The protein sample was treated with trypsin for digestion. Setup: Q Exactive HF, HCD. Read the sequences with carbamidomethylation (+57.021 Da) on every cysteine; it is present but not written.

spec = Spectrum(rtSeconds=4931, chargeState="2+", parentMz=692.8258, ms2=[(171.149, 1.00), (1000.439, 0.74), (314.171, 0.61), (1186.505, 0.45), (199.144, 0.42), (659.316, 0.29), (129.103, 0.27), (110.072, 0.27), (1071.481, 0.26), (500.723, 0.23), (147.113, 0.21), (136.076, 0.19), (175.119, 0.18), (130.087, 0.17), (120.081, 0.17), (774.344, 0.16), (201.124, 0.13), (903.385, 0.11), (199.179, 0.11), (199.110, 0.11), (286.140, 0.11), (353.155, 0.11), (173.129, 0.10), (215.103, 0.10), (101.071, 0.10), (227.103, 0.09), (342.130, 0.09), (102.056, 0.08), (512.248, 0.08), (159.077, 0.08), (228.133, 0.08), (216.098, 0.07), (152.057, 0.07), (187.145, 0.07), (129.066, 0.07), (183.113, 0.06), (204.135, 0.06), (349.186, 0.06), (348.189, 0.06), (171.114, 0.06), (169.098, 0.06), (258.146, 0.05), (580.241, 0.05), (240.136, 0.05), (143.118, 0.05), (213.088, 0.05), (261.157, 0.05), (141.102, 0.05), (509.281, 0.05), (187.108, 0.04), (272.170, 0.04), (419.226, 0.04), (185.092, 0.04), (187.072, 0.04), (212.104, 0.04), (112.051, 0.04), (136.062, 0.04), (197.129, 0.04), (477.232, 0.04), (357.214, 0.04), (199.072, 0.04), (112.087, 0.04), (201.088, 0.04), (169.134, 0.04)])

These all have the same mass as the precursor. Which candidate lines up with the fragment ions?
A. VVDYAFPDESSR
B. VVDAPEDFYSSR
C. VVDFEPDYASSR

B. b and y ions that find a matching peak: 7 for A, 12 for B and 6 for C.

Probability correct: 0.99
Annotation:
| m/z | ion |
|---|---|
| 171.149 | a2+ |
| 1000.439 | y8+ |
| 314.171 | b3+ |
| 1186.505 | y10+ |
| 199.144 | b2+ |
| 659.316 | y5+ |
| 1071.481 | y9+ |
| 500.723 | y8++ |
| 136.076 | Imm-Y |
| 175.119 | y1+ |
| 120.081 | Imm-F |
| 774.344 | y6+ |
| 903.385 | y7+ |
| 199.110 | internal PE-CO |
| 286.140 | internal VDA |
| 215.103 | internal VD |
| 227.103 | internal PE |
| 342.130 | internal PED |
| 102.056 | Imm-E |
| 512.248 | y4+ |
| 159.077 | internal DA-CO |
| 349.186 | y3+ |
| 169.098 | internal AP |
| 141.102 | internal AP-CO |
| 187.108 | internal VD-CO |
| 187.072 | internal DA |
| 112.087 | Imm-R-NH3 |